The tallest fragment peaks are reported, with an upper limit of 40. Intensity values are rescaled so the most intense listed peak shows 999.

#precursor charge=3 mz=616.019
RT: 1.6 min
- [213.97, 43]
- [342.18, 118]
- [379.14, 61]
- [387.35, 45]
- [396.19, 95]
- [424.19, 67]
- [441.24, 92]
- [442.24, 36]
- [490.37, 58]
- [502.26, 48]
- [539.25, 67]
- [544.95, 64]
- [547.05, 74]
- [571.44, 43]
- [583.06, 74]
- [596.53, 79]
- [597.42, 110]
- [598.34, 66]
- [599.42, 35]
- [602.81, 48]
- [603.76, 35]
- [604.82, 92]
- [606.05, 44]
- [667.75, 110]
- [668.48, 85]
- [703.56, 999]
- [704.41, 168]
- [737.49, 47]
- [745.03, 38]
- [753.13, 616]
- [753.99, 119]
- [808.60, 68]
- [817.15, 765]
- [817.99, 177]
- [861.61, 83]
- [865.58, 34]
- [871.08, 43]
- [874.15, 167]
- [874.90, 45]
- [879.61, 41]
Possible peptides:
- VNQVAE(+14.02)VLQLAHLLER: 75%
- VNQVAEVLQLAHLLE(+14.02)R: 10%
Too few site-determining ions to place the modification firmly.
Ion assignments under the best match: 490.37 [y_8^2+]; 547.05 [y_9^2+]; 596.53 [y_10^2+]; 667.75 [y_11^2+]; 703.56 [y_12^2+]; 753.13 [y_13^2+]; 817.15 [y_14^2+]; 874.15 [y_15^2+]; 213.97 [b_2]; 342.18 [b_3]; 441.24 [b_4]; 424.19 [b_4-NH3]; 442.24 [b_4 13C]

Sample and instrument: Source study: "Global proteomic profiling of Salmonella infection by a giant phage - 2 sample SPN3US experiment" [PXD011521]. Digestion protease: trypsin. Data acquired on LTQ Orbitrap Velos. Fragment m/z values are accurate only to about 0.5.